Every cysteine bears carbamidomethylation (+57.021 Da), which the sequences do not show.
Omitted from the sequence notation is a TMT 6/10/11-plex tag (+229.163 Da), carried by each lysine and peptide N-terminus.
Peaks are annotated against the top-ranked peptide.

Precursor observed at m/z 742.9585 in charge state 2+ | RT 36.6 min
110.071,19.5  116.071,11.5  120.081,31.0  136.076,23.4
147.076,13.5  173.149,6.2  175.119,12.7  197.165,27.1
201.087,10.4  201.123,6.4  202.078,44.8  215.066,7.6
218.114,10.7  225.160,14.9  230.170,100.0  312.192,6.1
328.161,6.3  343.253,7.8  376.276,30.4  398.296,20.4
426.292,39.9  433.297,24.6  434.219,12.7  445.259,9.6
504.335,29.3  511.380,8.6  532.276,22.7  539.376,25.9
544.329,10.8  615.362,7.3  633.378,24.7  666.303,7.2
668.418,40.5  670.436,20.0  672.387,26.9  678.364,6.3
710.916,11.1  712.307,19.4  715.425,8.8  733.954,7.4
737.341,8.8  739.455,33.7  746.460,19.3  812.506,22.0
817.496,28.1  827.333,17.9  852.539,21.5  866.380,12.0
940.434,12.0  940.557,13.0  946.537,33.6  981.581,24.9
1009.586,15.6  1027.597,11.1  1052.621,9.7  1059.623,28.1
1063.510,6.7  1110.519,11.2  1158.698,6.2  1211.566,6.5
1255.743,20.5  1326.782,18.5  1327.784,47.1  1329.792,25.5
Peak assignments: 376.276 is y1 +K, 433.297 is y2 +G, 504.335 is y3 +A, 633.378 is y4 +E, 746.460 is y5 +I, 817.496 is y6 +A, 946.537 is y7 +E, 1059.623 is y8 +I, 1158.698 is y9 +V, 426.292 is b2 +PV, 539.376 is b3 +I, 668.418 is b4 +E, 739.455 is b5 +A, 852.539 is b6 +I, 981.581 is b7 +E, 1052.621 is b8 +A, 615.362 is y4-18, 398.296 is a2, 511.380 is a3, 733.954 is p-18^2, 230.170 is tag ion
Putative peptide: PVIEAIEAGK (confidence 0.99)
PTMs: only the fixed ones; Elemental formula: C62[13C]8H119N13[15N]2O19; Error: +0.6 ppm; Matched intensity: 46%; Bonds covered: 9 of 9; Precursor neutral mass: 1483.902 Da; Order not shown by the fragments: none

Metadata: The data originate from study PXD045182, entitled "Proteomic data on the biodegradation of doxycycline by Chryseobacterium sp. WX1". Organism: Chryseobacterium sp. P567. Protease for the digest: trypsin. The measurements used Orbitrap Exploris 480 as the mass spectrometer and HCD for fragmentation.